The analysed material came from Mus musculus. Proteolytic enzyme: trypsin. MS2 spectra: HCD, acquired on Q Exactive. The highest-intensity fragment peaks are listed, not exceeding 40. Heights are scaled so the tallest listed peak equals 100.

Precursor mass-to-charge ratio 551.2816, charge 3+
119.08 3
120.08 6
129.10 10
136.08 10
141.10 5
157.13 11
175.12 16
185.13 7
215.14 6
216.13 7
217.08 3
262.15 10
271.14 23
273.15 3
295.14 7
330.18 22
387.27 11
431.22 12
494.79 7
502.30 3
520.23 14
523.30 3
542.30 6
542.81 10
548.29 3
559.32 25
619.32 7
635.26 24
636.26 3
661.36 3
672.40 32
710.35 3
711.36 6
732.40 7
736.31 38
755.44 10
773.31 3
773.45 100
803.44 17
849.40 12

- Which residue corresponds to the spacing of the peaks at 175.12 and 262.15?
  Observed difference: 87.03. Matching residue: serine (S). Residue mass: 87.03.

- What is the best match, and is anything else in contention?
  IAK[GG]AYAALTDEESR (very strong, 99%)

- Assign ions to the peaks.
  136.08: Imm-Y | 157.13: a2 | 175.12: y1 | 185.13: b2 | 262.15: y2 | 520.23: y4 | 635.26: y5 | 661.36: b5 | 732.40: b6 | 736.31: y6 | 803.44: b7 | 849.40: y7

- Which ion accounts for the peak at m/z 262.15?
  The ion y2 gives the peak at m/z 262.15; it corresponds to the last 2 residues (SR), charge 1+.